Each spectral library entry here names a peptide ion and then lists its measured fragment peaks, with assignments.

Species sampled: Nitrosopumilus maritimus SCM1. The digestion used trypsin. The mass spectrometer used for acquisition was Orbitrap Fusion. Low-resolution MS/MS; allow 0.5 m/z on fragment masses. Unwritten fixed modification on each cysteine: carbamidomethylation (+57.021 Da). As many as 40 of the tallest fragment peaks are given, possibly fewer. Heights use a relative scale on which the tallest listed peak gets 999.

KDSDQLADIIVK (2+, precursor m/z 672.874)
129.08;842 "y1-H2O"
130.10;329
147.09;673 "y1"
185.17;148
187.10;134
226.10;159 "b2-H2O"
227.17;146
244.12;264 "b2"
246.23;951 "y2"
247.19;116
359.32;236 "y3"
446.21;379 "b4"
472.41;373 "y4"
587.41;191 "y5"
630.35;201
658.46;317 "y6"
659.41;127 "y6 isotope"
663.90;249 "precursor-H2O^2+"
664.38;571
664.94;211
687.40;127 "b6"
758.39;112 "b7"
771.56;276 "y7"
856.45;188 "b8-NH3"
873.42;873 "b8"
874.44;282 "b8 isotope"
899.62;298 "y8"
900.64;129 "y8 isotope"
986.55;999 "b9"
987.53;445 "b9 isotope"
1014.68;137 "y9"
1082.65;112 "b10-NH3"
1099.63;841 "b10"
1100.60;466 "b10 isotope"
1101.66;432 "y10"
1102.69;236 "y10 isotope"
1198.68;336 "b11"
1199.69;164
1216.69;432 "y11"
1217.65;362 "y11 isotope"
ID confidence: high

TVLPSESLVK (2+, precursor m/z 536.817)
120.08;128
129.08;446 "y1-H2O"
130.11;100
136.16;58
147.15;78 "y1"
158.08;68
173.15;815 "a2"
174.13;68
175.13;87
199.18;58
201.15;821 "b2"
202.11;84
215.14;78
230.17;90
242.15;61
243.15;73
261.17;87
294.25;93
314.18;84 "b3"
380.24;324 "y7^2+"
380.74;117
403.23;75
436.81;126 "y8^2+"
446.32;90 "y4"
496.24;96
514.26;70
518.31;94
575.33;58 "y5"
609.35;53 "b6-H2O"
613.37;79
653.39;89
654.37;66
662.43;107 "y6"
759.52;999 "y7"
760.48;385 "y7 isotope"
872.58;388 "y8"
873.58;235 "y8 isotope"
878.45;115
879.57;113
919.52;56
ID confidence: high

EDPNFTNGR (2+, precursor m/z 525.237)
129.08;207
147.18;101
181.09;90
184.10;79
199.07;153
212.14;461
217.12;113 "a2"
227.10;131 "b2-H2O"
232.15;148 "y2"
240.15;241
245.12;108 "b2"
346.27;242 "y3"
359.26;92
375.29;259
386.25;83
394.73;320
395.22;248
403.25;999 "y7^2+"
403.75;576
442.26;80
443.22;145
443.72;98
447.29;563 "y4"
448.26;156 "y4 isotope"
452.24;195
462.27;254
507.73;82
516.83;83
591.29;156
594.38;566 "y5"
595.35;253 "y5 isotope"
691.39;137 "y6-NH3"
692.37;343
708.39;551 "y6"
709.38;281 "y6 isotope"
719.32;87
793.44;450
805.49;493 "y7"
806.43;290 "y7 isotope"
904.35;81
ID confidence: high

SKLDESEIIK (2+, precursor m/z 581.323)
110.12;105
120.08;106
129.12;999 "y1-H2O"
130.07;213
136.12;82
147.12;322 "y1"
198.12;96 "b2-H2O"
199.18;88
216.15;506 "b2"
217.15;76
254.13;223
260.21;150 "y2"
272.17;143
311.24;104 "b3-H2O"
329.24;151 "b3"
371.22;204
373.29;140 "y3"
537.83;122 "y9^2+"
538.32;101
563.41;77
572.34;118
572.85;122
573.34;105
574.27;117
589.39;90 "y5"
687.38;104
693.36;314
718.45;188 "y6"
719.46;86 "y6 isotope"
730.42;75
762.43;98
789.30;76 "b7"
792.46;252
833.49;501 "y7"
834.42;170 "y7 isotope"
891.55;89
902.48;142 "b8"
903.48;80 "b8 isotope"
946.56;854 "y8"
947.58;477 "y8 isotope"
ID confidence: high